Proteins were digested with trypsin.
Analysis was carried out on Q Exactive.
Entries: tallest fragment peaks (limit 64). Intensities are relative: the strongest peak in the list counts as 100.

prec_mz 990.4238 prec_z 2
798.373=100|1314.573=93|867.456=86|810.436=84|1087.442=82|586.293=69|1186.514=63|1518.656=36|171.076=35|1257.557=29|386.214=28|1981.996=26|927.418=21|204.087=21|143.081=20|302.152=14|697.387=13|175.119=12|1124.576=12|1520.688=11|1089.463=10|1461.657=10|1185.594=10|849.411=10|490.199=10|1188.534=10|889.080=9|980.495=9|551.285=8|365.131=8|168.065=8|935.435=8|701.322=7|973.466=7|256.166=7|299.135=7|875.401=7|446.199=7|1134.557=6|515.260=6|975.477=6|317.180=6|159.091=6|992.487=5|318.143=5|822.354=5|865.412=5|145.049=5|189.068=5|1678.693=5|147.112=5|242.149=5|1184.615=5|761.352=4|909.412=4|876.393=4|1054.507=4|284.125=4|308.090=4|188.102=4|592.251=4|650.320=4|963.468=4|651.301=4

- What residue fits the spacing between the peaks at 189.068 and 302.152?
  The interval measures 113.084 and matches leucine or isoleucine (L/I), residue mass 113.084.

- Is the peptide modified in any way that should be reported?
  Yes. On the peptide: carbamidomethylation on C4, carbamidomethylation on C10 and deamidation on N13.

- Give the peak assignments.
    175.119 y(1)
  386.214 y(4)
  515.260 y(5)
  586.293 y(6)
  701.322 y(7)
  798.373 y(8)
  927.418 y(9)
  1087.442 y(10)
  1186.514 y(11)
  1257.557 y(12)
  1314.573 y(13)
  1461.657 y(14)
  1518.656 y(15)
  1678.693 y(16)
  189.068 b(2)
  302.152 b(3)
  909.412 y(9)-H2O
  875.401 b(9)-H2O
  284.125 int PN(deam)A

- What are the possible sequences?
  GMLC(cam)GFGAVC(cam)EPN(deam)AEGPGR
Probability: 0.99

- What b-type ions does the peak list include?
  b2 and b3.

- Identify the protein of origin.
  Agrin (AGRN, O00468), residues 174 to 192.

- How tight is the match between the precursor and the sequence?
  Taking 990.4241 as the calculated m/z, the error equals -0.3 ppm.

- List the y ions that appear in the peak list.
  y1, y4, y5, y6, y7, y8, y9, y10, y11, y12, y13, y14, y15 and y16.